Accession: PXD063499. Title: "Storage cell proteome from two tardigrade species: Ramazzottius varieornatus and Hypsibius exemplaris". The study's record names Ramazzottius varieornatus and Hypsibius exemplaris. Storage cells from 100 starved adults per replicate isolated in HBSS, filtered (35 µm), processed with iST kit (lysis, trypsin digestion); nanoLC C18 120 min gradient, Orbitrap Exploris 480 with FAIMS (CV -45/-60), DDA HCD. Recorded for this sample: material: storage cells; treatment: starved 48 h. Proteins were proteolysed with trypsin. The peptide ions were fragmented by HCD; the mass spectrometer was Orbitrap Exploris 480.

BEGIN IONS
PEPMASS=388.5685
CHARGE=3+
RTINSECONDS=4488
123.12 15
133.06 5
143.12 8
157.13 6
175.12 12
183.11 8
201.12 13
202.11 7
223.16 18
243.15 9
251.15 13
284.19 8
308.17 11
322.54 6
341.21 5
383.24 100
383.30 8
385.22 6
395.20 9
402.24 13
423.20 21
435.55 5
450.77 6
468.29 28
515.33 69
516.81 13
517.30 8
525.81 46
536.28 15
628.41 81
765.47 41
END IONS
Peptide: LDGIHIINLR (99%)
Elemental formula: C52H90N16O14
Calculated monoisotopic mass: 1162.6822 Da
Intensity explained: 81%
Protein: Small ribosomal subunit protein uS2 (RvY_17830-1, A0A1D1W3J7)
Protein positions: 45-54
Taxon: Ramazzottius varieornatus
Explained peaks: y1 (175.12) | y3 (402.24) | y4 (515.33) | y5 (628.41) | y6 (765.47) | y6^2 (383.24) | y8^2 (468.29) | y9^2 (525.81) | b5 (536.28) | y3-NH3 (385.22) | y9-H2O^2 (516.81) | a2 (201.12) | internal-IH-CO (223.16) | internal-IH (251.15) | internal-GIH (308.17) | internal-DGIH (423.20)